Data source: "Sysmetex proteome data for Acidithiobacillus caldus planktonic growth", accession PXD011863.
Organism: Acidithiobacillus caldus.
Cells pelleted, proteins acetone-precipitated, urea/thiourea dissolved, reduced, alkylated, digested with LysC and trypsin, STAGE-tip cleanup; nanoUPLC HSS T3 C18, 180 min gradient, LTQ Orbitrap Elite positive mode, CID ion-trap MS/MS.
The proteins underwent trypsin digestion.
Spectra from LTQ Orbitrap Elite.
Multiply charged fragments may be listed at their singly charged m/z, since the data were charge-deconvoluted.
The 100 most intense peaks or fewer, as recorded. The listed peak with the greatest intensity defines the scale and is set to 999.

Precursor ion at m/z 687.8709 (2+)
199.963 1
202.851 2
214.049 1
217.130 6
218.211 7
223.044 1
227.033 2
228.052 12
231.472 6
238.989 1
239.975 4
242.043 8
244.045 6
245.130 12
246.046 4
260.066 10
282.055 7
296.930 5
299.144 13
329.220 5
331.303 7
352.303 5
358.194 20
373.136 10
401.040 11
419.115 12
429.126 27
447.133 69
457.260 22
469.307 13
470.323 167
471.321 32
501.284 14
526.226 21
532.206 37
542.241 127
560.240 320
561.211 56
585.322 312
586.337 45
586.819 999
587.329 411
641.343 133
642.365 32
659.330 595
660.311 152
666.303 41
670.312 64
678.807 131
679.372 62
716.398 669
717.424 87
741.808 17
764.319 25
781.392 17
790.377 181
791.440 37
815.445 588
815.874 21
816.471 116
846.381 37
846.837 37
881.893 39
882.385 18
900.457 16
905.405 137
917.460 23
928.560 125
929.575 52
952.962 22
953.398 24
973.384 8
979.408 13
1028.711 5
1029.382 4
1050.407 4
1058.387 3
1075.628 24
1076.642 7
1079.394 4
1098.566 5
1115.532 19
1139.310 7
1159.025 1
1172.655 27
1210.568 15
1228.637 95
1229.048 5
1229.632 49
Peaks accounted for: 470.323 y4; 716.398 y6 +MD; 815.445 y7 +V; 928.560 y8 +L; 1075.628 y9 +F; 1172.655 y10 +P; 586.819 y10^2+; 659.330 b6; 790.377 b7 +M; 905.405 b8 +D; 1115.532 b10 +PL; 1228.637 b11 +L; 542.241 b5-H2O; 641.343 b6-H2O; 1210.568 b11-H2O; 679.372 parent-NH3^2+; 217.130 int PF-CO; 245.130 int PF; 471.321 y4 isotope; 587.329 y10^2+ isotope; 929.575 y8 isotope; 1076.642 y9 isotope; 1229.632 b11 isotope
ID: DSPFLVMDPLLK (0.99)
Mods: none
Molecular formula: C64H103N13O18S
Intensity explained: 68%
Cleavages seen: 9 of 11
Protein: Large ribosomal subunit protein uL10 (rplJ, A0A1E7YQY2)
Location: 66-77
Organism: Acidithiobacillus caldus
Residues the ladder does not order: D1-S2, P9-L10